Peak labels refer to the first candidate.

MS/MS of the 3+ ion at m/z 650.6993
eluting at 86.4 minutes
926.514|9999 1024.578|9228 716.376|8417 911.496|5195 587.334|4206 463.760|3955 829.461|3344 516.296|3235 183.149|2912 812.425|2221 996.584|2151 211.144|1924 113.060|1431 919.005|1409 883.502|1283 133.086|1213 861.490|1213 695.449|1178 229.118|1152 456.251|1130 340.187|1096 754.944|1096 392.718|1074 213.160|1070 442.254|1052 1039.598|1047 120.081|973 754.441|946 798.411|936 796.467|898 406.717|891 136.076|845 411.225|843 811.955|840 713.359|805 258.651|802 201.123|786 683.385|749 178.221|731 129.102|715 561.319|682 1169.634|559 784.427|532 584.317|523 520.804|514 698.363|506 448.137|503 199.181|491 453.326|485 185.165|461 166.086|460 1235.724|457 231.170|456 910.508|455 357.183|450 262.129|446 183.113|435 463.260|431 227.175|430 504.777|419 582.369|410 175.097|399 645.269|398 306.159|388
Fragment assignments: y2 +RM 306.159, y4 +PI 516.296, y4(2+) 258.651, y5 +A 587.334, y6 +E 716.376, y7 +I 829.461, y8 +P 926.514, y8(2+) 463.760, y9 +L 1039.598, y13(2+) 754.441, y14(2+) +D 811.955, y15(2+) +V 861.490, y16(2+) +D 919.005, b2 +LD 229.118, b6 713.359, b6(2+) 357.183, b7 +V 812.425, b7(2+) 406.717, b8 +V 911.496, b8(2+) 456.251, b9 +L 1024.578, b10(2+) +P 561.319, y6-18 698.363, a2 201.123, a7 784.427, a8 883.502, a9 996.584, int. LP-28 183.149, int. VL-28 185.165, int. LP 211.144, int. VL 213.160, int. PIE 340.187, int. PIEA 411.225, y13(2+) isotope 754.944
Likeliest peptide: LDVDNRVVLPIEAPIRM (0.99)
Formula: C86H148N24O25S; Monoisotopic mass: 1949.0768 Da; Explained intensity: 79%; Backbone bonds with an ion: 13 of 16; Protein match: Cytochrome c oxidase subunit 2 (MT-CO2, P00403); Position in protein: 136-152; Taxon: Homo sapiens; Measured neutral mass: 1949.076 Da

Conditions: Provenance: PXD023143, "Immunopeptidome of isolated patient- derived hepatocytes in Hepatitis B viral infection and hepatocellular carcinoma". The origin of the sample is Homo sapiens. Experimental condition: extract: HLA-I bound peptides (immunoprecipitation). The peptides went into the measurement without being digested by a protease. The spectra come from Orbitrap Fusion Lumos, and fragmentation was by HCD.